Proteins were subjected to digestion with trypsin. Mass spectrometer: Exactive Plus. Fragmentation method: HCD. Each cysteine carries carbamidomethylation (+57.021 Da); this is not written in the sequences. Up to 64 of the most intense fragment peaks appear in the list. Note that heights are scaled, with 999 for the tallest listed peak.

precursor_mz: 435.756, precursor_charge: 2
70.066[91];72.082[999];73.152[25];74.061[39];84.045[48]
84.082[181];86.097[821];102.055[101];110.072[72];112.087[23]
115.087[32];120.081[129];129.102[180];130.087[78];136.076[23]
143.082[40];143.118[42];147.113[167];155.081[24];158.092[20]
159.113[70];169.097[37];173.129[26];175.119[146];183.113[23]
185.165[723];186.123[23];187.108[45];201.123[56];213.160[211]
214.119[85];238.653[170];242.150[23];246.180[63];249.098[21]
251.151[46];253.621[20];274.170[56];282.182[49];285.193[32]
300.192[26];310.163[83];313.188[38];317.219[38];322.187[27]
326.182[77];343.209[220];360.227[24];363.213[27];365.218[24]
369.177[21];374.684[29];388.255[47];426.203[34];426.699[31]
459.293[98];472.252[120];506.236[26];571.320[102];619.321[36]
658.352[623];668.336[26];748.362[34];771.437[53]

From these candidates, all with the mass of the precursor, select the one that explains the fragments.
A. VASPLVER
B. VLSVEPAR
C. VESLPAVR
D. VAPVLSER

Selected: B, VLSVEPAR.

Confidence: almost certain, 99%
Fragment ions:
72.082: imm V
86.097: imm L/I
185.165: a2
658.352: y6
343.209: y3
213.160: b2
175.119: y1
472.252: y4
571.320: y5
102.055: imm E
70.066: imm P
326.182: y3-NH3
159.113: SV-CO internal
201.123: LS internal
771.437: y7
282.182: b3-H2O
84.045: imm E-H2O
187.108: SV internal
169.097: PA internal
173.129: LS-CO internal
300.192: b3
112.087: imm R-NH3
183.113: LS-H2O internal
158.092: y1-NH3